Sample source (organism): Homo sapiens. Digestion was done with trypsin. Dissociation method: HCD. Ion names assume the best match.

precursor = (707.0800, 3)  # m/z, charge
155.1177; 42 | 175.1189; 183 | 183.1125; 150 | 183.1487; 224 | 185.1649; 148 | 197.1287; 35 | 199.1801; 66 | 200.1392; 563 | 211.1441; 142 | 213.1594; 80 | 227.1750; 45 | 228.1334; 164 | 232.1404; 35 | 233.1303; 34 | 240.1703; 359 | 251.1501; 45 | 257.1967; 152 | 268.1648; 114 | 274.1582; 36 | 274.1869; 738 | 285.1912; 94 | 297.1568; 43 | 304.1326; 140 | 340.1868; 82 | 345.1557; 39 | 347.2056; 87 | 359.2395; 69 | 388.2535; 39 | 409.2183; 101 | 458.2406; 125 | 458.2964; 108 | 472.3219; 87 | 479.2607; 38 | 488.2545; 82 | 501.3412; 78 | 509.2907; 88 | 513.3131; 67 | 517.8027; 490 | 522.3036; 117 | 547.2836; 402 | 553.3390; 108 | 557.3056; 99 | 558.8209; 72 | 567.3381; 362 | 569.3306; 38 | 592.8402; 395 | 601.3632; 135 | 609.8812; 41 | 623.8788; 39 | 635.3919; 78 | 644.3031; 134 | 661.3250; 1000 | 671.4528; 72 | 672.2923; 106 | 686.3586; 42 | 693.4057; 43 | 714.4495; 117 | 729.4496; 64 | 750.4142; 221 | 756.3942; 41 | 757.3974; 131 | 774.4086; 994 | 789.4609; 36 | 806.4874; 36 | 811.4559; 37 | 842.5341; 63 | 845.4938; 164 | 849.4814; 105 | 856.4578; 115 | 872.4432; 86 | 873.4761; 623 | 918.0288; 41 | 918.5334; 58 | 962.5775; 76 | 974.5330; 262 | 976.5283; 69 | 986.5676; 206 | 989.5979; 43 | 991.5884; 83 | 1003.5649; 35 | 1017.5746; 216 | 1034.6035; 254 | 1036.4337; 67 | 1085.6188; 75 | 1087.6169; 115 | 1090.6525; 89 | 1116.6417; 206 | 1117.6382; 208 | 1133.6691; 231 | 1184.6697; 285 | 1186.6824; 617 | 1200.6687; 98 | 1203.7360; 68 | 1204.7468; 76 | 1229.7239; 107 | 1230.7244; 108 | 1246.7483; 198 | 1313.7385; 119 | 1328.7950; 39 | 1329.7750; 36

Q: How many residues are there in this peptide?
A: 19 residues in total.

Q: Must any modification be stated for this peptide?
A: Yes, carbamylation on the N-terminus.

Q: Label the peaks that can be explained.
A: y1 = 175.1189; VL-CO internal = 185.1649; IL-CO internal = 199.1801; LN-CO internal = 200.1392; VL internal = 213.1594; IL internal = 227.1750; LN internal = 228.1334; IH internal = 251.1501; a2 = 257.1967; b2-NH3 = 268.1648; y2 = 274.1869; b2 = 285.1912; b6++ = 347.2056; SAIH internal = 409.2183; HILD internal = 479.2607; b9-NH3++ = 509.2907; b9++ = 517.8027; y5 = 547.2836; b10-NH3++ = 558.8209; b10++ = 567.3381; b11++ = 623.8788; y6-NH3 = 644.3031; y6 = 661.3250; b6 = 693.4057; y7-H2O = 756.3942; y7 = 774.4086; b7-NH3 = 789.4609; b7 = 806.4874; y8-NH3 = 856.4578; y8 = 873.4761; y17++ = 918.0288; y17++ isotope = 918.5334; y9 = 986.5676; b9-NH3 = 1017.5746; b9 = 1034.6035; y10 = 1085.6188; b10-NH3 = 1116.6417; b10-NH3 isotope = 1117.6382; b10 = 1133.6691; y11 = 1200.6687; b11-NH3 = 1229.7239; b11-NH3 isotope = 1230.7244; b11 = 1246.7483; y12 = 1313.7385; b12-NH3 = 1328.7950

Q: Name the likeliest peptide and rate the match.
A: [+43.0058]-KISAIHILDVLVLNGTDVR
Chance of being right: 99%

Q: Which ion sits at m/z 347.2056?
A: The identity of the m/z 347.2056 peak is b6++: the first 6 residues (KISAIH), charge 2+.

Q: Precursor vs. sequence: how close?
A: The mass error is +1.0 ppm, as the calculated m/z is 707.0793.

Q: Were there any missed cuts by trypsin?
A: The enzyme failed to cut after K1, giving a count of 1.

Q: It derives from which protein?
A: Cap-specific mRNA (nucleoside-2'-O-)-methyltransferase 1 (CMTR1, Q8N1G2), residues 654 to 672.